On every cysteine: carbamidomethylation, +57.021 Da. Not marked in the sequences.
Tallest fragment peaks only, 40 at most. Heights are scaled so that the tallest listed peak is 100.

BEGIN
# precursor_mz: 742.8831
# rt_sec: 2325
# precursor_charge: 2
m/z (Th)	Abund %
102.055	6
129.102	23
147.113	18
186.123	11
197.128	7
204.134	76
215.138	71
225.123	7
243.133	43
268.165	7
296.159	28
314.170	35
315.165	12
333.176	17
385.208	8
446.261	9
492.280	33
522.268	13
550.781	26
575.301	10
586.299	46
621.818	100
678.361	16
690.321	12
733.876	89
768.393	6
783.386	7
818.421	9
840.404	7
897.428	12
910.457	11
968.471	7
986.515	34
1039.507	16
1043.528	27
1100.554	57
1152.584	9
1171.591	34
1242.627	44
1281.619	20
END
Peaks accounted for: 147.113 is y1 | 204.134 is y2 | 333.176 is y3 | 446.261 is y4 | 575.301 is y5 | 690.321 is y6 | 818.421 is y7 | 986.515 is y9 | 1043.528 is y10 | 522.268 is y10++ | 1100.554 is y11 | 550.781 is y11++ | 1171.591 is y12 | 586.299 is y12++ | 1242.627 is y13 | 621.818 is y13++ | 678.361 is y14++ | 243.133 is b2 | 314.170 is b3 | 385.208 is b4 | 910.457 is b10 | 1039.507 is b11 | 1152.584 is b12 | 1281.619 is b13 | 129.102 is y1-H2O | 186.123 is y2-H2O | 315.165 is y3-H2O | 225.123 is b2-H2O | 296.159 is b3-H2O | 102.055 is a1 | 215.138 is a2 | 733.876 is precursor-H2O++
Peptide call: EIAAGGPAKDELEGK - 99%
Theoretical neutral mass: 1483.7518 Da
Precursor error: -0.1 ppm
Bond coverage: 13 of 14
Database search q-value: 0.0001
Protein match: Activator of Hsp90 ATPase AHSA1-like N-terminal domain-containing protein (AXG93_4022s1090, A0A176VZB0)
Organism: Marchantia polymorpha
Order not fixed by the main ion series: P7-A8

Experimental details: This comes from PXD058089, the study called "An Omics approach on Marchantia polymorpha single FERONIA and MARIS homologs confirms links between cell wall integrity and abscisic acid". Source organism: Marchantia polymorpha. Recorded for this sample: run type: fraction series; material: thallus with rhizoids; pooled conditions: Tak-1, Tak-2, Mpfer-1, Mpmri-1; extract: strong cation exchange fractionation; fraction: SCX fraction 5. Proteolysis: trypsin. Instrument: Q Exactive Plus; fragmentation: HCD.